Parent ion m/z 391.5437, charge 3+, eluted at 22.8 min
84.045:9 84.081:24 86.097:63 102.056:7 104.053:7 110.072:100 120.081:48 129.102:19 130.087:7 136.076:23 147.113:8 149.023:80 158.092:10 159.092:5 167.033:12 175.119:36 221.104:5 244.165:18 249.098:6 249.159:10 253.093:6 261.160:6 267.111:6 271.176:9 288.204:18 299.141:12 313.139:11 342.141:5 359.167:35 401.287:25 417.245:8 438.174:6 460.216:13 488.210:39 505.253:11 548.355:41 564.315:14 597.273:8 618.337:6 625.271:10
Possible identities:
#1 RSDEHFIIR (confidence 0.99)
Elemental formula: C51H81N17O15 | Explained intensity: 64% | Bonds covered: 6 of 8 | Measured neutral mass: 1171.609 Da | Order not fixed by the main ion series: R1-D3
Labelled peaks: imm E-H2O 84.05; imm L/I 86.10; imm E 102.06; imm H 110.07; imm F 120.08; y_1-NH3 158.09; y_1 175.12; internal EH-H2O 249.10; internal FI 261.16; internal EH 267.11; y_2-NH3 271.18; y_2 288.20; b_5++ 313.14; b_3-NH3 342.14; b_3 359.17; y_3 401.29; a_4 460.22; b_4 488.21; y_4 548.36; a_5 597.27; b_5 625.27

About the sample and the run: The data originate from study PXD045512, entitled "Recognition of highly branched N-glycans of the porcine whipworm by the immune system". The sample was prepared from Trichuris suis. Enzyme used for proteolysis: trypsin. The data come from Q Exactive.